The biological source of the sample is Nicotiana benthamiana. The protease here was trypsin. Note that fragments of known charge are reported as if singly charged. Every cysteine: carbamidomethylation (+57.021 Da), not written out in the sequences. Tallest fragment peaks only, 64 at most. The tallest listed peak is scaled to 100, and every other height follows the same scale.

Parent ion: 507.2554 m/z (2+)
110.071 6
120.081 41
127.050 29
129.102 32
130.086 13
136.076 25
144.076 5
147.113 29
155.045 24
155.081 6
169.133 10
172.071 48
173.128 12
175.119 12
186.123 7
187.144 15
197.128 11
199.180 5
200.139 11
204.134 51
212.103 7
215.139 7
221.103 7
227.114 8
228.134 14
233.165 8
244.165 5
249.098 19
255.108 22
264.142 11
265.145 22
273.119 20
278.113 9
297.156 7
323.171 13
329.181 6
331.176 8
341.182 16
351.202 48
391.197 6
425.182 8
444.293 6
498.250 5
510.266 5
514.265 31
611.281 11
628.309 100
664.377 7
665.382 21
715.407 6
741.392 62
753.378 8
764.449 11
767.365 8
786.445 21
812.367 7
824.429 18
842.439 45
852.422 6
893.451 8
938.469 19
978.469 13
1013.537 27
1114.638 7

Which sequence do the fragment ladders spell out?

Precursor m/z = 507.2554, charge = 2+, neutral mass = 1012.496 Da.

y-ion series, C-terminus onward, starting at 19.018 (water plus a proton):
y1 147.113: +128.095 = K
y2 204.134: +57.021 = G
y3 351.202: +147.068 = F
y4 514.265: +163.063 = Y
y5 628.309: +114.044 = N
y6 741.392: +113.083 = L/I
y7 842.439: +101.047 = T
Going from the last y ion to the whole peptide (MH+): 171.06 = a gap (could be G + N, in either order)

b ladder, read from the N-terminal end, beginning with a proton (1.007):
b2 172.071: +171.064 = a gap (could be G + N, in either order)
b3 273.119: +101.048 = T

Partial sequence: {171.064}TLNYFGK. Read L as L or I.

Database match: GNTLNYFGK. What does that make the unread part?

GN weighs 171.064, for the gap of 171.064.
The peptide's calculated mass is 1012.498 Da.

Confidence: high, 99%
Fragment annotation:
m/z 120.081: F immonium
m/z 129.102: y1-18
m/z 130.086: y1-17
m/z 136.076: Y immonium
m/z 144.076: a2
m/z 147.113: y1
m/z 155.045: b2-17
m/z 172.071: b2
m/z 186.123: y2-18
m/z 187.144: internal TL-28
m/z 197.128: internal TL-18
m/z 200.139: internal LN-28
m/z 204.134: y2
m/z 215.139: internal TL
m/z 228.134: internal LN
m/z 255.108: b3-18
m/z 273.119: b3
m/z 278.113: internal NY
m/z 329.181: internal NTL
m/z 351.202: y3
m/z 391.197: internal LNY
m/z 425.182: internal NYF
m/z 498.250: precursor-18^2
m/z 514.265: y4
m/z 611.281: y5-17
m/z 628.309: y5
m/z 741.392: y6
m/z 824.429: y7-18
m/z 842.439: y7
m/z 938.469: y8-18